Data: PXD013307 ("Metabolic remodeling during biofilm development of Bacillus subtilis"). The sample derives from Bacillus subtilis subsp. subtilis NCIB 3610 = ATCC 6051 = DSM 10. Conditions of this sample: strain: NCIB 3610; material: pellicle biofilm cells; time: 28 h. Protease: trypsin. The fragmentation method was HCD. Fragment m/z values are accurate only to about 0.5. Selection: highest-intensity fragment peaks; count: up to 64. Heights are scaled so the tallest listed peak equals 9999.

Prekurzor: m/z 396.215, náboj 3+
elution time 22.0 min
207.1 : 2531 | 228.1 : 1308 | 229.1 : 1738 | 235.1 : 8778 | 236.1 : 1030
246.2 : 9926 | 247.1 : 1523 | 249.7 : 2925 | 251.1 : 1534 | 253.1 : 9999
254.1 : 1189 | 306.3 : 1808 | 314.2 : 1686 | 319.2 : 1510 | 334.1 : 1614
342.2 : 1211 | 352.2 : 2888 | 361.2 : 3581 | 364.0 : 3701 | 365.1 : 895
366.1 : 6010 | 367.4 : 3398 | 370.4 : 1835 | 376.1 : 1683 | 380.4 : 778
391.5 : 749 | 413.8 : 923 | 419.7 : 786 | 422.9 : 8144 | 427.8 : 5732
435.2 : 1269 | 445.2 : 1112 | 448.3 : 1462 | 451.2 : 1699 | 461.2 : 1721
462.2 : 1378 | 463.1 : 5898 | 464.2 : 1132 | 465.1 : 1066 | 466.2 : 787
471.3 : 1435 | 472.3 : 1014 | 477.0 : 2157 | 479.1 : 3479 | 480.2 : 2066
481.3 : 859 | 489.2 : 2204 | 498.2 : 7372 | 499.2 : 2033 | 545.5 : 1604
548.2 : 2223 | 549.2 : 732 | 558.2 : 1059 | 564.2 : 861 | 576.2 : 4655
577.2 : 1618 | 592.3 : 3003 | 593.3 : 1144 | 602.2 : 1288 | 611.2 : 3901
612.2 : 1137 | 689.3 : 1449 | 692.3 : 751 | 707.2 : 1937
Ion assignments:
y2	246.2
y3	361.2
y4	498.2
y5	611.2
y7^2+	391.5
y8^2+	419.7
y9^2+	448.3
y10^2+	477.0
y11^2+	545.5
y11^3+	364.0
b2	235.1
b6	463.1
b7	576.2
b8	689.3
b9^2+	413.8
b10^2+	471.3
y2-18	228.1
a2	207.1
b6 isotope	464.2
y4 isotope	499.2
b7 isotope	577.2
y5 isotope	612.2
First choice: PHGGGGIIHDVK
Probability: 99%
PTMs: none
Bond coverage: 10 of 11
Measured neutral mass: 1185.623 Da
Order not shown by the fragments: V11-K12